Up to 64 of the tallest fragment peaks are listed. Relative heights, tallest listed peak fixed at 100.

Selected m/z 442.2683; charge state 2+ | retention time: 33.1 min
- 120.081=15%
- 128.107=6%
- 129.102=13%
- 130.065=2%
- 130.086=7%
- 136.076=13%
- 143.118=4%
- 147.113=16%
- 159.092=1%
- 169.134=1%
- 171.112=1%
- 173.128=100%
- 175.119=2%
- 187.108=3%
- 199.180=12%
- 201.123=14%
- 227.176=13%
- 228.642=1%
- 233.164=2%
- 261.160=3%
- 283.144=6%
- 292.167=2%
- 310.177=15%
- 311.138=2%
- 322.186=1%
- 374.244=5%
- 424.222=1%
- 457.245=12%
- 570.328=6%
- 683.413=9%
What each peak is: 147.113 y1, 310.177 y2, 457.245 y3, 570.328 y4, 683.413 y5, 201.123 b2, 129.102 y1-H2O, 130.086 y1-NH3, 292.167 y2-H2O, 173.128 a2, 199.180 int(II-CO), 227.176 int(II), 233.164 int(IF-CO), 261.160 int(IF), 283.144 int(FY-CO), 311.138 int(FY), 374.244 int(IIF), 424.222 int(IFY), 120.081 imm F, 136.076 imm Y
Peptide candidates:
* SIIIFYK | 99%
PTMs: none; Chemical formula: C45H70N8O10; Calculated monoisotopic mass: 882.5215 Da; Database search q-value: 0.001; Observed mass: 882.522 Da; Stretches of unproven order: S1-I2

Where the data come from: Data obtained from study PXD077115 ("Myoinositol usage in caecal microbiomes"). organism=Gallus gallus. Recorded for this sample: material: enrichment culture cell pellet from caecal digesta; treatment: 13C-labelled myo-inositol, 1 mM; dose: 1 mM; time: 8 hour incubation; medium: anaerobic minimal medium, 39 °C. Protein digestion was performed with trypsin. Data were collected with HCD fragmentation on Q Exactive HF.